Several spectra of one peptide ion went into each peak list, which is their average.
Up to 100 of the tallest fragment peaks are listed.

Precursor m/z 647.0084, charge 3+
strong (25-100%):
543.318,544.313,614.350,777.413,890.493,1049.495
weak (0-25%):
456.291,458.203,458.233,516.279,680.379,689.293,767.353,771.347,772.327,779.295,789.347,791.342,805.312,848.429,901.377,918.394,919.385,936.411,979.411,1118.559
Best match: LGMNSGQTFLLYASAPIR
Estimated probability: 90%
Modifications: none | Order taken from the database: L1-T8, A15-R18
Assignments:
456.291 y4
543.318 y5
544.313 y5 isotope
614.350 y6
772.327 b8-NH3
777.413 y7
789.347 b8
890.493 y8
918.394 b9-H2O
919.385 b9-NH3
936.411 b9
1049.495 b10

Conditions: The sample derives from Zea mays. Fragmentation type: CID.